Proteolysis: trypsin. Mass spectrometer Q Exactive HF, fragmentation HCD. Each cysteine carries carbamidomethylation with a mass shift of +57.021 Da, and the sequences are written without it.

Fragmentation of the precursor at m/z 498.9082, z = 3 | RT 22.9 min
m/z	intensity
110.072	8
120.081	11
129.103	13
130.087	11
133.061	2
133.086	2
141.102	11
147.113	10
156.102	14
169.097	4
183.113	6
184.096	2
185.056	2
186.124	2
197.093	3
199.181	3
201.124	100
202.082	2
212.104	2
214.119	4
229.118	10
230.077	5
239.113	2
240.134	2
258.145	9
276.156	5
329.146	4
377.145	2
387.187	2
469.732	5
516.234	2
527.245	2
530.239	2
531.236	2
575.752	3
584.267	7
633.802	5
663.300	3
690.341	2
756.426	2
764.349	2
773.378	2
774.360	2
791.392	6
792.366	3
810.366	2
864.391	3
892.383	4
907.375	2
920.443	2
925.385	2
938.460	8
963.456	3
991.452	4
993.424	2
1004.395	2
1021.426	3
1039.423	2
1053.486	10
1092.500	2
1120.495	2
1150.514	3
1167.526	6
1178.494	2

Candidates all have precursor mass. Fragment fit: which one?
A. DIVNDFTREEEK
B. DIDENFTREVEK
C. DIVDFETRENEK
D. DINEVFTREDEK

A, sequence DIVNDFTREEEK.

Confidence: almost certain, 99%
Annotation:
120.081	Imm-F
129.103	y(1)-18
130.087	y(1)-17
147.113	y(1)
186.124	int. VN-28
201.124	a(2)
202.082	int. ND-28
214.119	int. VN
229.118	b(2)
230.077	int. ND
258.145	y(2)-18
276.156	y(2)
329.146	int. VND
377.145	int. NDF
387.187	y(3)-18
469.732	y(7)(2+)
516.234	y(4)-18
527.245	y(8)(2+)
575.752	y(9)-17(2+)
584.267	y(9)(2+)
633.802	y(10)(2+)
690.341	y(5)
773.378	y(6)-18
774.360	y(6)-17
791.392	y(6)
920.443	y(7)-18
938.460	y(7)
1053.486	y(8)
1167.526	y(9)